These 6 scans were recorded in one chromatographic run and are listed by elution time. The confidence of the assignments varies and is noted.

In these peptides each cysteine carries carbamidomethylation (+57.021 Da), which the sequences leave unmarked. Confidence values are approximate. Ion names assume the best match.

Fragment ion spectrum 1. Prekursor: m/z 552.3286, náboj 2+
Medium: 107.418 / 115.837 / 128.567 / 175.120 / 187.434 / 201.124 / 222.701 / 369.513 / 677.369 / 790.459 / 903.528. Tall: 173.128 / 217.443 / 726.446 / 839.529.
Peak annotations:
173.128,a2
201.124,b2
677.369,y5
903.528,y7
790.459,y6
175.120,y1
Best match: TVILM(ox)ELIR
ID confidence: firm
Bond coverage: 4 of 8
Observed mass: 1102.643 Da

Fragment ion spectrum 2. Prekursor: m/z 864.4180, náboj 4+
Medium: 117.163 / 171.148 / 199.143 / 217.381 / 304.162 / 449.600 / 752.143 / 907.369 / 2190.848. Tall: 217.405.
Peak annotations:
171.148,a2
304.162,y2
199.143,b2
Best match: VVYESLVGGLDLVKDDENLTHQDFSNFDER at M+1
ID confidence: tentative
Observed mass: 3453.643 Da (M+1 peak)

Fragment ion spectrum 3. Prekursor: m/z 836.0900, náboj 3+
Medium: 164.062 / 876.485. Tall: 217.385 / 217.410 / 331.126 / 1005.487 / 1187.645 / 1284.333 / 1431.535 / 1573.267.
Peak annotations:
331.126,b3
1187.645,y11
Best match: TNDIAGDGTTTATVLAQAMVQEGLK at M+1
ID confidence: tentative
Observed mass: 2505.248 Da (M+1 peak)

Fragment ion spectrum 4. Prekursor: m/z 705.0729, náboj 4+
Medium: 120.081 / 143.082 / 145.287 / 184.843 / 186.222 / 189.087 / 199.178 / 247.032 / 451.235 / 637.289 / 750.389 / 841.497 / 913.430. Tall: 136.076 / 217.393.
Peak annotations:
136.076,immonium Y
913.430,y7
637.289,y5
750.389,y6
120.081,immonium F
451.235,y3
189.087,b2
Best match: STSGDTHLGGDDYDLALANYLADEFR at M+1
ID confidence: tentative
Observed mass: 2816.262 Da (M+1 peak)

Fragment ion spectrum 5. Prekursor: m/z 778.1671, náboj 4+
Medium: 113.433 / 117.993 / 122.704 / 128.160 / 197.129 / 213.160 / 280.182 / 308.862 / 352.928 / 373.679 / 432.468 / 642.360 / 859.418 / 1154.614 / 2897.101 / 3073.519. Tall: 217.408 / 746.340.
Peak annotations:
746.340,y7
859.418,y8
373.679,y7^2
1154.614,y11
197.129,int. PV
213.160,b2
Best match: IVGIDLGTTNSVIAVVESGEPVVIPNSEGSR at M+1
ID confidence: tentative
Observed mass: 3108.639 Da (M+1 peak)

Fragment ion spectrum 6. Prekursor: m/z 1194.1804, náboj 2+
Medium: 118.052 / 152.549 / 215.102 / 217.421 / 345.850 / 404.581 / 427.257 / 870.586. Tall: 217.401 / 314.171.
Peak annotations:
314.171,b3
427.257,b4
215.102,b2
Best match: DVVLLDVTPLSLGIETLGGVFTK at M+1
ID confidence: tentative
Observed mass: 2386.346 Da (M+1 peak)

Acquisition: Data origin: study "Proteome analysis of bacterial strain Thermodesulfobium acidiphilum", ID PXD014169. The sample comes from Thermodesulfobium acidiphilum. Proteome survey of the acidophilic sulfate-reducing bacterium Thermodesulfobium acidiphilum strain 3127-1. A single cell digest was fractionated off-line by strong cation exchange, and each fraction was analysed by LC-MS/MS. There are no experimental groups. The enzyme used for digestion was trypsin. Spectra were acquired by HCD fragmentation; the instrument was Q Exactive.